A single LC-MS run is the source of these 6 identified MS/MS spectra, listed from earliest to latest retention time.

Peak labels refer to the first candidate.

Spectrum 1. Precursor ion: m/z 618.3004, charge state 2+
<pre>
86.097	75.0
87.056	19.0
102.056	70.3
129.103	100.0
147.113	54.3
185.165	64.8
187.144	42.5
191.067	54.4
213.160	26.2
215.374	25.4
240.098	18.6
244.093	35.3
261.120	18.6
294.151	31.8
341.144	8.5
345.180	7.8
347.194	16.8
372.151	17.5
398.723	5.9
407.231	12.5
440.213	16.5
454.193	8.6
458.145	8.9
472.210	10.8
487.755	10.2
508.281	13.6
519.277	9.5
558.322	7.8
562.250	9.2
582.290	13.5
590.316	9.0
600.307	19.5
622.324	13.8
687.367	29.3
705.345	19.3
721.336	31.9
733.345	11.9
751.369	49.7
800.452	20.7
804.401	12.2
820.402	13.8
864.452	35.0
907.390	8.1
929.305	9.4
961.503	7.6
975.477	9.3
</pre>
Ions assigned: y1-H2O at 129.103 | L/I immonium at 86.097 | E immonium at 102.056 | y1 at 147.113 | y6 at 751.369 | b3 at 244.093 | y7 at 864.452 | y2 at 294.151 | y6-CH4SO at 687.367 | y7-CH4SO at 800.452 | a2 at 87.056 | b4 at 372.151 | y5 at 622.324 | y4 at 508.281 | y3 at 407.231 | y8-H2O²⁺ at 487.755 | y8-NH3 at 975.477
Sequence: GGEQIENTLM(ox)K
Reliability: 99%
Other candidates: none close
Protein match: COPI associated protein (PF3D7_1409400, Q8IM01)
Residues whose order the peaks leave open: G1-E3

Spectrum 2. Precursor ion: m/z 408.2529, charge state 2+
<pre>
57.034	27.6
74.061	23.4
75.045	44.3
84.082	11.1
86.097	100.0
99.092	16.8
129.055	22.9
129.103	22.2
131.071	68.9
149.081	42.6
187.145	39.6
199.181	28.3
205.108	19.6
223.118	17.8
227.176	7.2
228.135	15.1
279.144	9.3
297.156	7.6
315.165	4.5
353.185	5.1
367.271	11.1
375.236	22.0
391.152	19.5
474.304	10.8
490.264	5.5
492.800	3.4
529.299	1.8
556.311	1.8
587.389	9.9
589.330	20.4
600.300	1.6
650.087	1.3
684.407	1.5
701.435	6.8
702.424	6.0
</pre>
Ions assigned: L/I immonium at 86.097 | a2 at 199.181 | y3 at 375.236 | y5 at 589.330 | b2 at 227.176 | y6 at 702.424 | y4 at 490.264 | y6-H2O at 684.407
Sequence: IIVDLSR
Reliability: 95%
Other candidates: none close
Protein match: Protein transport protein SEC31 (PF3D7_0214100, O96221)
Residues whose order the peaks leave open: L5-R7

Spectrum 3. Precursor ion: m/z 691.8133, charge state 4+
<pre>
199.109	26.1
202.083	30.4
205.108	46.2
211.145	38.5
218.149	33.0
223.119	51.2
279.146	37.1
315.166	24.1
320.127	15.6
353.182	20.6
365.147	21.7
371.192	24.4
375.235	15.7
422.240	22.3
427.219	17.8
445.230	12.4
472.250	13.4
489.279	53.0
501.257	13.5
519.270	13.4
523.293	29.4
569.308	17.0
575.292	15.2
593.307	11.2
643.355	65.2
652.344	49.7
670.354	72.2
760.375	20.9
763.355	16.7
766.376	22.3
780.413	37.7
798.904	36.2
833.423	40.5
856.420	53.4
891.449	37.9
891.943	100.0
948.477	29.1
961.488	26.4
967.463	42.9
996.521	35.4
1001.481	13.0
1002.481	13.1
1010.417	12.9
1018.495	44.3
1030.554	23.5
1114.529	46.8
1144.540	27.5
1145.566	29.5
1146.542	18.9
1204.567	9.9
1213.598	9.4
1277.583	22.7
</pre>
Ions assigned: y4 at 489.279 | y5 at 652.344 | y9 at 1114.529 | y8 at 967.463 | b2 at 202.083 | NSL internal at 315.166 | y10 at 1277.583 | y6 at 766.376 | b3 at 365.147 | y12²⁺ at 760.375 | y3 at 375.235 | y4-NH3 at 472.250
Sequence: NSYIDYDKMDNKYFSNNYNSLR
Reliability: 90%
Other candidates: none close
Protein match: RNA-binding protein, putative (PF3D7_1110400, Q8IIQ7)
Residues whose order the peaks leave open: N1-S2, I4-D10, N11-K12, S15-N16, S20-R22

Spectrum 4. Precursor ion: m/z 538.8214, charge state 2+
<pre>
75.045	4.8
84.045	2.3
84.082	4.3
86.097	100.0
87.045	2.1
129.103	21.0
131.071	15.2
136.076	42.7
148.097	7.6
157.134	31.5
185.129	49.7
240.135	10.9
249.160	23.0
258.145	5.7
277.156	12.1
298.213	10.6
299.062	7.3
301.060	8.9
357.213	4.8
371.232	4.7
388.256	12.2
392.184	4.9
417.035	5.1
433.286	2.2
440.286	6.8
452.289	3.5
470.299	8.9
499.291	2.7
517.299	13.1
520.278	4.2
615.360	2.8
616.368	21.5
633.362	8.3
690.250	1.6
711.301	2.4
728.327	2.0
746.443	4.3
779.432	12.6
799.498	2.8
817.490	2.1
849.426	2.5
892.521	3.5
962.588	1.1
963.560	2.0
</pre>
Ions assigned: L/I immonium at 86.097 | b2 at 185.129 | Y immonium at 136.076 | a2 at 157.134 | LY-CO internal at 249.160 | y5 at 616.368 | y4 at 517.299 | y6 at 779.432 | y3 at 388.256 | LY internal at 277.156 | EK-H2O internal at 240.135 | b3 at 298.213 | VEKL internal at 470.299 | EK internal at 258.145 | YVE internal at 392.184 | VEK internal at 357.213 | y3-NH3 at 371.232 | K-NH3 immonium at 84.082 | YVEK internal at 520.278 | y7 at 892.521 | y4-H2O at 499.291 | E-H2O immonium at 84.045 | b7 at 817.490 | y8 at 963.560
Sequence: LALYVEKLQ
Reliability: 99%
Other candidates: none close
Protein match: 60S ribosomal protein L5, putative (PF3D7_1424100, Q8ILL3)
Residues whose order the peaks leave open: L8-Q9

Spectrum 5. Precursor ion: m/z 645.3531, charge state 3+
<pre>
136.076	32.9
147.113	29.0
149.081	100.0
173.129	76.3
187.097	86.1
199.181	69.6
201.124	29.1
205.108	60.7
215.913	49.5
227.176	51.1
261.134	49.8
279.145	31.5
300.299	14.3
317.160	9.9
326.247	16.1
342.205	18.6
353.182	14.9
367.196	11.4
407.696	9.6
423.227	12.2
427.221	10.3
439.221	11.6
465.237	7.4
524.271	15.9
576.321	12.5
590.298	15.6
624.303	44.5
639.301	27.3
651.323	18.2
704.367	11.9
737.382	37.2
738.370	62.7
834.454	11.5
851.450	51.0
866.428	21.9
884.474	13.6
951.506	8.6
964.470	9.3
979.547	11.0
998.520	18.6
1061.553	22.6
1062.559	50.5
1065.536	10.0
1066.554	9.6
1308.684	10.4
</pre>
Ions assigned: a2 at 173.129 | y5 at 624.303 | y6 at 737.382 | Y immonium at 136.076 | b2 at 201.124 | y1 at 147.113 | y3 at 439.221 | b4-H2O at 367.196 | y11 at 1308.684 | y9 at 1066.554 | y8 at 951.506
Sequence: SIPSIKLEDTIIGQYEK
Reliability: 99%
Other candidates: none close
Protein match: Bifunctional glucose-6-phosphate 1-dehydrogenase/6-phosphogluconolactonase (GluPho, Q8IKU0)
Residues whose order the peaks leave open: S1-I2, P3-K6, L7-E8, T10-I11, G13-Q14, Y15-E16

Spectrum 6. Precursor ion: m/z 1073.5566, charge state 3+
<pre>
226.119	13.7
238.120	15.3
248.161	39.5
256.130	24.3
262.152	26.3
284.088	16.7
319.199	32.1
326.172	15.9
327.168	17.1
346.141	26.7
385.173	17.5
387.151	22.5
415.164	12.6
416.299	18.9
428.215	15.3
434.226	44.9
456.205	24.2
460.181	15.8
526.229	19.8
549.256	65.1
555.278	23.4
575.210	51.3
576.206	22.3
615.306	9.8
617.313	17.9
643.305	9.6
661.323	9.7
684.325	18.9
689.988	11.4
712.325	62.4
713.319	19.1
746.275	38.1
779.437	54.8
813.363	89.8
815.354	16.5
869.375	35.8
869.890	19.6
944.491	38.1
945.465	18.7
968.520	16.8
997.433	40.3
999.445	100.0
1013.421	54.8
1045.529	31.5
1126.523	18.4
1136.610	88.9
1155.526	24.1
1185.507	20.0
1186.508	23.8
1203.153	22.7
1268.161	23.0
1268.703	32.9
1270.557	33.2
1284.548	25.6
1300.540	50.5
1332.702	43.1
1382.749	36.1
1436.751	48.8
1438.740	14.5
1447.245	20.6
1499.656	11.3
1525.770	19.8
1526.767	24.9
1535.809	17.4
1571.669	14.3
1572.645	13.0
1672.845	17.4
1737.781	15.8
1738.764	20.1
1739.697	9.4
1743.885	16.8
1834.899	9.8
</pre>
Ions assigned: y10 at 1136.610 | y13 at 1436.751 | y24²⁺ at 1332.702 | b3 at 256.130 | b5 at 456.205 | b6 at 555.278 | y23²⁺ at 1268.161 | y28²⁺ at 1525.770 | b7 at 684.325 | y3 at 416.299 | PSAE internal at 385.173 | y15 at 1672.845 | y14 at 1535.809 | b4 at 327.168 | y16 at 1743.885 | y8 at 968.520 | b8 at 815.354 | a5 at 428.215 | b3-H2O at 238.120
Sequence: APSAEVEMTAYVILAHVTAQPAPNPEDLKR
Reliability: 90%
Other candidates: none close
Protein match: Alpha-2-macroglobulin (A2M, Q7SIH1)
Residues whose order the peaks leave open: A1-P2, T9-L14, T18-Q20, P21-A22, P23-D27, L28-R30

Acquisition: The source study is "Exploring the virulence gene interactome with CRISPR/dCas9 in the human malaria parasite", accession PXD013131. Taxonomy: Plasmodium falciparum 3D7. The sample: strain: 3D7. Peptides were generated by digestion with trypsin. The mass spectrometer used was Q Exactive HF-X, with HCD as the fragmentation method.